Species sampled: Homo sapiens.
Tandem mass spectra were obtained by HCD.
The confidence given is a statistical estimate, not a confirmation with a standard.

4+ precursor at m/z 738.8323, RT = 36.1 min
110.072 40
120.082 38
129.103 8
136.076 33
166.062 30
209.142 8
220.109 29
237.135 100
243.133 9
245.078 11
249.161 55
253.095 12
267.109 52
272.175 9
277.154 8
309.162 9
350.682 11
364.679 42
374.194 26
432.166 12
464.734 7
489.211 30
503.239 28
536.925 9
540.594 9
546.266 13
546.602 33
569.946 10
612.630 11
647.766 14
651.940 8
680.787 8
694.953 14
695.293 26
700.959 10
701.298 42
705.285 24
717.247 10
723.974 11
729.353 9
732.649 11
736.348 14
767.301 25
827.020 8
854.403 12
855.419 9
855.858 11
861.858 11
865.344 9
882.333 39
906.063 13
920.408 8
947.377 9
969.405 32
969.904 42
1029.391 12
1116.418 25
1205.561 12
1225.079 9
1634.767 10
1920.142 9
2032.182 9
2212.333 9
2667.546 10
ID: VHHEPQLSDKVHNDAQSFDYDHDAF with an M+1 precursor
Assignment confidence: probable, 90%
Competing matches: -
Mods: none
Molecular formula: C129H179N37O44
Calculated monoisotopic mass: 2950.2907 Da
Source protein: Calumenin (CALU, O43852)
Neutral mass: 2951.300 Da (M+1 peak)
Ion assignments: Imm-H = 110.072 | Imm-F = 120.082 | Imm-Y = 136.076 | a(2)+ = 209.142 | b(2)+ = 237.135 | internal DH = 253.095 | internal HE = 267.109 | b(6)++ = 364.679 | b(3)+ = 374.194 | b(8)++ = 464.734 | y(4)+ = 489.211 | b(4)+ = 503.239 | b(14)+++ = 546.266 | b(14)+++ 13C = 546.602 | b(15)+++ = 569.946 | b(16)+++ = 612.630 | y(6)+ = 767.301 | b(15)++ = 854.403 | y(7)+ = 882.333 | y(8)+ = 1029.391 | y(9)+ = 1116.418